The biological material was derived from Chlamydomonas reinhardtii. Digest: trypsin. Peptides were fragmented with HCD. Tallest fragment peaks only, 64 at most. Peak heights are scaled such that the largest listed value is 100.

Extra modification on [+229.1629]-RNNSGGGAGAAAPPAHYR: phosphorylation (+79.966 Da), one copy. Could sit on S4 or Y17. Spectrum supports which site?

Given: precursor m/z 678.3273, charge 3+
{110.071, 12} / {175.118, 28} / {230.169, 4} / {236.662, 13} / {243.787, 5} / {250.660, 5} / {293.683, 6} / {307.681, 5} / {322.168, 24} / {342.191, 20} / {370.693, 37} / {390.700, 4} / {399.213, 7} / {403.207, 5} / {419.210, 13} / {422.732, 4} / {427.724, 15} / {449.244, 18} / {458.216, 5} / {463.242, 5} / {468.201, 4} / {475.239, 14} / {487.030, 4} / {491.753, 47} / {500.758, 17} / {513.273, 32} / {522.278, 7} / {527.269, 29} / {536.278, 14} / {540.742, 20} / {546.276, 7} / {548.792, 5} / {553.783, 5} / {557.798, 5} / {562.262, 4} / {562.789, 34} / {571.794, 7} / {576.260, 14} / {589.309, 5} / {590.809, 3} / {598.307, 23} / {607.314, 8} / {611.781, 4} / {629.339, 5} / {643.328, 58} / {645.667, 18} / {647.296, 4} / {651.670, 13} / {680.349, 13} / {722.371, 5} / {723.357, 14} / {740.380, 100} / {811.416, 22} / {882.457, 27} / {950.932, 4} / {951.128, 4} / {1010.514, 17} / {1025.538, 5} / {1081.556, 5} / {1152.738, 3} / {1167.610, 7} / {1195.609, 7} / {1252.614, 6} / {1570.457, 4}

Assigned site S4: [+229.1629]-RNNS[+79.9663]GGGAGAAAPPAHYR. It is S4, and not Y17, that fits y6^2 at 370.693, y5 at 643.328 and y6 at 740.380.

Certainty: 99%
Marked peaks: 110.071 (imm. H); 175.118 (y1); 230.169 (tag ion); 250.660 (b2^2); 307.681 (b3^2); 322.168 (y5^2); 342.191 (b4-H3PO4^2); 370.693 (y6^2); 399.213 (b6-H3PO4^2); 403.207 (int(PPAH)); 427.724 (b7-H3PO4^2); 458.216 (y3-NH3); 463.242 (b8-H3PO4^2); 468.201 (b7-NH3^2); 475.239 (y3); 491.753 (b9-H3PO4^2); 527.269 (b10-H3PO4^2); 540.742 (b9^2); 546.276 (y4); 562.789 (b11-H3PO4^2); 576.260 (b10^2); 611.781 (b11^2); 643.328 (y5); 645.667 (prec-H3PO4^3); 647.296 (b12^2); 723.357 (y6-NH3); 740.380 (y6); 811.416 (y7); 882.457 (y8); 1010.514 (y10); 1081.556 (y11); 1252.614 (y14)